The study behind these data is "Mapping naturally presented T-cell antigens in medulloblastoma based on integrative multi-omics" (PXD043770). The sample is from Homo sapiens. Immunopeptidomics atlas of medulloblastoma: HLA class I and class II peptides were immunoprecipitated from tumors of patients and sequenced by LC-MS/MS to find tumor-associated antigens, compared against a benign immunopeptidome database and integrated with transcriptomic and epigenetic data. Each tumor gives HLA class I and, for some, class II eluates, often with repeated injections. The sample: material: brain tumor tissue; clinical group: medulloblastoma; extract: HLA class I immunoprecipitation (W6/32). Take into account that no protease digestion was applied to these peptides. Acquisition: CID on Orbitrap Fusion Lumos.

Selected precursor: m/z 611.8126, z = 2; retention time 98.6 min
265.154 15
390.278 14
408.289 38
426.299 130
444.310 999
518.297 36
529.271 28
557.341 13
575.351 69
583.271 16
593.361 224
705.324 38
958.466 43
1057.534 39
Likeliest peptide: FPDFPTPGVVF (0.90)
Modifications: none
Monoisotopic mass: 1221.6070 Da
Error: +3.0 ppm
Bond coverage: 3 of 10
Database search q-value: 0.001
Protein's organism: Homo sapiens
Neutral mass: 1221.611 Da
Peaks accounted for: 265.154 = y2, 518.297 = y5, 705.324 = b6, 958.466 = b9, 1057.534 = b10